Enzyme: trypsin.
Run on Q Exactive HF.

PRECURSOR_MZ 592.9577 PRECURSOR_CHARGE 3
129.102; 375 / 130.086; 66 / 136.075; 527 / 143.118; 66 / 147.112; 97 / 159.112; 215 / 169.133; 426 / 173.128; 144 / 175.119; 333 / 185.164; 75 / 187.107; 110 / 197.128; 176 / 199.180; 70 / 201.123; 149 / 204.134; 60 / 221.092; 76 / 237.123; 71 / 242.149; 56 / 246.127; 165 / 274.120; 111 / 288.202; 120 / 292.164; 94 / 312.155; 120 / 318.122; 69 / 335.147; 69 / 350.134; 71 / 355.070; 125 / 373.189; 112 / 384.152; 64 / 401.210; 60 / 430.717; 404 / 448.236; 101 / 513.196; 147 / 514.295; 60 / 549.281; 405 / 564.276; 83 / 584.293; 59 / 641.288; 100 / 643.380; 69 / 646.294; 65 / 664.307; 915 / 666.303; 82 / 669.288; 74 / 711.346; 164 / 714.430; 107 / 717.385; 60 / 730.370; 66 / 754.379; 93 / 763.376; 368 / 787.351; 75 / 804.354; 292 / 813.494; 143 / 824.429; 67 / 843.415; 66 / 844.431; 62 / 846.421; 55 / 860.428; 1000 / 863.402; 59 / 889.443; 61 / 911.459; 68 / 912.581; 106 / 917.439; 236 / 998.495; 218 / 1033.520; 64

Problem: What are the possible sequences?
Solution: YKYGYEIPVDTLC(+57.02)R [almost certain, 99%]

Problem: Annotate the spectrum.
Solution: 175.119: y1 | 335.147: y2 | 448.236: y3 | 549.281: y4 | 664.307: y5 | 763.376: y6 | 860.428: y7 | 430.717: y7 2+ | 292.164: b2 | 804.354: b6 | 917.439: b7 | 318.122: y2-NH3 | 646.294: y5-H2O | 373.189: y6-H2O 2+ | 889.443: a7 | 169.133: internal PV-CO | 197.128: internal PV | 221.092: internal YG | 246.127: internal LC(+57.02)-CO | 274.120: internal LC(+57.02) | 312.155: internal PVD | 350.134: internal GYE | 384.152: internal YGY | 513.196: internal YGYE | 136.075: immonium Y

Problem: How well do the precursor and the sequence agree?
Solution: Error in ppm: -2.2 (calculated m/z 592.9590).

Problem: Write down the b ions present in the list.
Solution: b2, b6 and b7.